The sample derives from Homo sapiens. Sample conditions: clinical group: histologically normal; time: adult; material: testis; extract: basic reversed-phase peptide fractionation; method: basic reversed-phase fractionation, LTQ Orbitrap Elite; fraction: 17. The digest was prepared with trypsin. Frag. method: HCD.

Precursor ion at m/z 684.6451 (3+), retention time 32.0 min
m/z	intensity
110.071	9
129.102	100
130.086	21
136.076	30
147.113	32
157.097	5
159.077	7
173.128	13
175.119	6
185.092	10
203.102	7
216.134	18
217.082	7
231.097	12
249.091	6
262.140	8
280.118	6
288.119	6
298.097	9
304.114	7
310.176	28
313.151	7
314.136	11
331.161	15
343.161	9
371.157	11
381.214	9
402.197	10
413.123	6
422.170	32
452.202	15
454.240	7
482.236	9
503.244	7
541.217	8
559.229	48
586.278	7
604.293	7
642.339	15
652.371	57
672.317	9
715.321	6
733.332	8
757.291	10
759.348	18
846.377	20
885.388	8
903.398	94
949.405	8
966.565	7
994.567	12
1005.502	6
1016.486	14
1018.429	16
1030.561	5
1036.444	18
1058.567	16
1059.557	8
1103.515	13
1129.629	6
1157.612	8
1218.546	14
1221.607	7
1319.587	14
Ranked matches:
  SKDATTETDSLGSSLHC(cam)DK - very high, 99%
Modified residues: carbamidomethylation on C17; Chemical formula: C81H134N24O36S; Backbone bonds with an ion: 17 of 18; Source protein: Fibrous sheath-interacting protein 2 (FSIP2, Q5CZC0); Residues: 660-678
Marked peaks: 110.071 [H immonium] | 129.102 [y1-H2O+] | 130.086 [y1-NH3+] | 147.113 [y1+] | 185.092 [internal TT-H2O] | 203.102 [internal TT] | 216.134 [b2+] | 217.082 [internal TD] | 231.097 [internal TE] | 262.140 [y2+] | 280.118 [y4++] | 288.119 [internal DAT] | 298.097 [internal HC(cam)] | 304.114 [internal TDS] | 313.151 [b3-H2O+] | 314.136 [b3-NH3+] | 331.161 [b3+] | 402.197 [b4+] | 413.123 [internal HC(cam)D] | 422.170 [y3+] | 452.202 [y8++] | 503.244 [b5+] | 541.217 [y4-H2O+] | 559.229 [y4+] | 586.278 [b6-H2O+] | 604.293 [b6+] | 672.317 [y5+] | 715.321 [b7-H2O+] | 733.332 [b7+] | 759.348 [y6+] | 846.377 [y7+] | 885.388 [y8-H2O+] | 903.398 [y8+] | 949.405 [b9+] | 1016.486 [y9+] | 1018.429 [b10-H2O+] | 1036.444 [b10+] | 1103.515 [y10+] | 1218.546 [y11+] | 1319.587 [y12+]